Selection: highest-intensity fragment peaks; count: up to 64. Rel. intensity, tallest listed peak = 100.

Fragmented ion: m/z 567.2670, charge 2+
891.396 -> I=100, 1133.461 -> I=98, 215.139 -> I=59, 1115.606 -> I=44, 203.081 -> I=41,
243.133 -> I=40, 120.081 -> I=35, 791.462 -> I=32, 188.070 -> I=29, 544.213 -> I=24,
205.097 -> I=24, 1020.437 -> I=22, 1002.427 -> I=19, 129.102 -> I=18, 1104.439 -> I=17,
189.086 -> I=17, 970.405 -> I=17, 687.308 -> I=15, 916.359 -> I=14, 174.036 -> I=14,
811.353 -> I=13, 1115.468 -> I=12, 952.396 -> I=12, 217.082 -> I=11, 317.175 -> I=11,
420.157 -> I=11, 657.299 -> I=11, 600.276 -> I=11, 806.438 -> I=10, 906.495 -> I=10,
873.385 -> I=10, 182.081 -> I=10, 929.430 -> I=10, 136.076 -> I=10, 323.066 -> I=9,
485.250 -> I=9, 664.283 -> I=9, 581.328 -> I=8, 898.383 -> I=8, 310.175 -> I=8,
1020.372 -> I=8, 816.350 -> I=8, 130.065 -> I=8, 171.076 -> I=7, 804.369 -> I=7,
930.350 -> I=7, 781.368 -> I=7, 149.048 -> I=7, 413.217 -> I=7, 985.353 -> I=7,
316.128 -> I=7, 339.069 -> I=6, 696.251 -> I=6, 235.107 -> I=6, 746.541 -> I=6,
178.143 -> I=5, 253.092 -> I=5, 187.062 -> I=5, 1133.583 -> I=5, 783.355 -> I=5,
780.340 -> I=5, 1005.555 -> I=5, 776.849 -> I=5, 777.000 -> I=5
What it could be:
1. LESFLHDSW, probability 99%
Chemical formula: C53H72N12O16 | Calculated monoisotopic mass: 1132.5189 Da | Matched intensity: 36% | From protein: Ribosomal protein uL30-like (RPL7L1, Q6DKI1) | Residues: 61-69 | Observed mass: 1132.519 Da | Stretches of unproven order: H6-S8
What each peak is:
891.396 -> I=100 (y(7)), 1133.461 -> I=98 (unassigned), 215.139 -> I=59 (a(2)), 1115.606 -> I=44 (unassigned), 203.081 -> I=41 (unassigned),
243.133 -> I=40 (b(2)), 120.081 -> I=35 (F immonium), 791.462 -> I=32 (unassigned), 188.070 -> I=29 (unassigned), 544.213 -> I=24 (y(4)),
205.097 -> I=24 (y(1)), 1020.437 -> I=22 (y(8)), 1002.427 -> I=19 (y(8)-H2O), 129.102 -> I=18 (unassigned), 1104.439 -> I=17 (unassigned),
189.086 -> I=17 (unassigned), 970.405 -> I=17 (unassigned), 687.308 -> I=15 (unassigned), 916.359 -> I=14 (unassigned), 174.036 -> I=14 (unassigned),
811.353 -> I=13 (unassigned), 1115.468 -> I=12 (unassigned), 952.396 -> I=12 (unassigned), 217.082 -> I=11 (unassigned), 317.175 -> I=11 (unassigned),
420.157 -> I=11 (unassigned), 657.299 -> I=11 (y(5)), 600.276 -> I=11 (unassigned), 806.438 -> I=10 (unassigned), 906.495 -> I=10 (unassigned),
873.385 -> I=10 (y(7)-H2O), 182.081 -> I=10 (unassigned), 929.430 -> I=10 (b(8)), 136.076 -> I=10 (unassigned), 323.066 -> I=9 (unassigned),
485.250 -> I=9 (internal SFLH), 664.283 -> I=9 (unassigned), 581.328 -> I=8 (unassigned), 898.383 -> I=8 (unassigned), 310.175 -> I=8 (unassigned),
1020.372 -> I=8 (unassigned), 816.350 -> I=8 (unassigned), 130.065 -> I=8 (unassigned), 171.076 -> I=7 (unassigned), 804.369 -> I=7 (y(6)),
930.350 -> I=7 (unassigned), 781.368 -> I=7 (unassigned), 149.048 -> I=7 (unassigned), 413.217 -> I=7 (unassigned), 985.353 -> I=7 (unassigned),
316.128 -> I=7 (unassigned), 339.069 -> I=6 (unassigned), 696.251 -> I=6 (unassigned), 235.107 -> I=6 (unassigned), 746.541 -> I=6 (unassigned),
178.143 -> I=5 (unassigned), 253.092 -> I=5 (unassigned), 187.062 -> I=5 (unassigned), 1133.583 -> I=5 (unassigned), 783.355 -> I=5 (unassigned),
780.340 -> I=5 (unassigned), 1005.555 -> I=5 (unassigned), 776.849 -> I=5 (unassigned), 777.000 -> I=5 (unassigned)
Probably mixed in: QVDPLSALKY (2+), giving 182.08 -> y(1), 310.18 -> y(2), 581.33 -> y(5), 791.46 -> y(7), 906.50 -> y(8), 1005.56 -> y(9)

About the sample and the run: The sample was sourced from Homo sapiens. The sample: strain: C8166; material: T cell line cells; treatment: HIV-1 IIIB infection; extract: HLA class I-bound peptides (W6/32 immunoprecipitation). Digestion protocol: none (no protease). The data come from Orbitrap Fusion Lumos.